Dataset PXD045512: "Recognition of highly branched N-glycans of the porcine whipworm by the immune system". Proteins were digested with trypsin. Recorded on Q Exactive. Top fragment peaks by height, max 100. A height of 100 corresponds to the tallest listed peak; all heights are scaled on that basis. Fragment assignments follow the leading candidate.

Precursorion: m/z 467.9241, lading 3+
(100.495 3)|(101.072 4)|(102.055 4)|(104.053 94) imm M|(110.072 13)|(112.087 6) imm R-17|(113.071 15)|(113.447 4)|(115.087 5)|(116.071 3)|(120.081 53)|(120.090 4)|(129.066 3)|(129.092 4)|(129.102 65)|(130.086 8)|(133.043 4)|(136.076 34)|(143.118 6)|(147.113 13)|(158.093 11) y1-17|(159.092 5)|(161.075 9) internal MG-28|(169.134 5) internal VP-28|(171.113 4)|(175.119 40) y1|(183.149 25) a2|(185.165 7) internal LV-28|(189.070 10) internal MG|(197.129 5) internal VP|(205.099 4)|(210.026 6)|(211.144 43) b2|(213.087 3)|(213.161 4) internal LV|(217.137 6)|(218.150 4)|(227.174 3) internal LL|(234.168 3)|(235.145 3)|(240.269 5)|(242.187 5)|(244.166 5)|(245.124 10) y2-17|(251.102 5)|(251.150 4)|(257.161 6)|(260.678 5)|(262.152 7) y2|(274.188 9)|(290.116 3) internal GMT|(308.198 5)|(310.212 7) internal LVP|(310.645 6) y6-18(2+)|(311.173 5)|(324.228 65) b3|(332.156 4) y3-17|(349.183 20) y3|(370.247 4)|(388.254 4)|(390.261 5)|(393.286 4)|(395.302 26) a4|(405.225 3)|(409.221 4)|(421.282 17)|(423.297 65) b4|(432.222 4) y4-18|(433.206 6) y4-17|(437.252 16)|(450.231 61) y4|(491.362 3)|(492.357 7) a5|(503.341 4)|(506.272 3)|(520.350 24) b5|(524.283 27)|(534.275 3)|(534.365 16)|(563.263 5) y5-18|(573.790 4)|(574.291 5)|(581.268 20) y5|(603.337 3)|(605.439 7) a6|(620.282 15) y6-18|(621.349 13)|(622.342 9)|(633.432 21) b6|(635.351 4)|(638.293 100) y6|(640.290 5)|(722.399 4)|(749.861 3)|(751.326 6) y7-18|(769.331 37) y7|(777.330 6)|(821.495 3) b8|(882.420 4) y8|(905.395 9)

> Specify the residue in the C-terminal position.
That is arginine (R).

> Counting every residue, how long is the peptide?
A total of 13 residues.

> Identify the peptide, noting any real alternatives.
PLLVPLMGMTSSR - 0.99

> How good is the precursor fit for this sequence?
Error in ppm: -1.1 (calculated m/z 467.9246).

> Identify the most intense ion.
Peak m/z 638.293 -> y6: the last 6 residues (GMTSSR), charge 1+.